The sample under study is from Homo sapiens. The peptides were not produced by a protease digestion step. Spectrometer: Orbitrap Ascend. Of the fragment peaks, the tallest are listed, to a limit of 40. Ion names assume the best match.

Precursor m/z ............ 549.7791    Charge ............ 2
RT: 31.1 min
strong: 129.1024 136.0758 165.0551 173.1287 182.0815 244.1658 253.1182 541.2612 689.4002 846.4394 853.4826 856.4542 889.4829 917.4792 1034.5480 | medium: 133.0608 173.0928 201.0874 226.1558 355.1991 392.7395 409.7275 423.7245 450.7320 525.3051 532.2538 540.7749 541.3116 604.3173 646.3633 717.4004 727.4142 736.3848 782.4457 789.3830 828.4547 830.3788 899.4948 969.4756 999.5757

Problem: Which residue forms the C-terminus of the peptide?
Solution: Residue: tyrosine (Y).

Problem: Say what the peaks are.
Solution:
y(1)	182.08
y(2)	253.12
b(5)	646.36
b(6)	717.40
b(7)	846.44
b(7)^2	423.72
b(8)	917.48
b(7)-CH4SO	782.45
b(8)-CH4SO	853.48
b(8)-NH3^2	450.73
a(6)	689.40
a(8)	889.48
p-H2O^2	540.77
p-NH3^2	541.26
immonium Y	136.08

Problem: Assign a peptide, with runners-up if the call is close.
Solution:
- KM(ox)KEIAEAY (0.90)
- KLKEM(ox)AEAY (0.10)
More than one sequence is compatible with the scan.

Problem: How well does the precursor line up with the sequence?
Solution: The mass error is +0.9 ppm, as the calculated m/z is 549.7786.

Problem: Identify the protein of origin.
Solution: Heat shock-related 70 kDa protein 2 (HSPA2, P54652), residues 127 to 135; the same sequence is also encoded elsewhere (other genes: 2).